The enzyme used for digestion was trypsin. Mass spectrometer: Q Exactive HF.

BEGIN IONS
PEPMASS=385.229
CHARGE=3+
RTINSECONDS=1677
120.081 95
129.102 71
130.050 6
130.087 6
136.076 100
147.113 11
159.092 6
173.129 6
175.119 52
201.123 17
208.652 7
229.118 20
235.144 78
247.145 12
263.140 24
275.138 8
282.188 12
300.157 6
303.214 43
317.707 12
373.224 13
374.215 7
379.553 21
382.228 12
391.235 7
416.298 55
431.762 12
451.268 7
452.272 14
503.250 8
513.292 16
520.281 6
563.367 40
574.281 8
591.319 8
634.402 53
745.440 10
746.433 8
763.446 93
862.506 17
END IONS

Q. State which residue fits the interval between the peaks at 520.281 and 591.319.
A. Here the gap is 71.038, a match for alanine (A) with its residue mass of 71.037.

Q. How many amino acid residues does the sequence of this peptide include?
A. 9 residues long.

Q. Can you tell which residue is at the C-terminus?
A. Arginine, R.

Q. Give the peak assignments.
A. 175.119 y1 +R; 303.214 y2 +K; 416.298 y3 +L; 208.652 y3^2+; 563.367 y4 +F; 282.188 y4^2+; 634.402 y5 +A; 317.707 y5^2+; 763.446 y6 +E; 382.228 y6^2+; 862.506 y7 +V; 431.762 y7^2+; 513.292 y8^2+ +Y; 391.235 b3 +KYV; 520.281 b4 +E; 591.319 b5 +A; 745.440 y6-18; 275.138 b2-17; 373.224 b3-18; 503.250 b4-17; 574.281 b5-17; 379.553 parent-17^3+; 201.123 int(VE-28); 229.118 int(VE); 235.144 int(YV-28); 263.140 int(YV); 300.157 int(VEA); 120.081 Imm-F; 136.076 Imm-Y

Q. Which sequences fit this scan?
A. KYVEAFLKR, probability 0.99

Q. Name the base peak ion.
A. Assignment for m/z 136.076: Imm-Y, i.e. the immonium ion of tyrosine.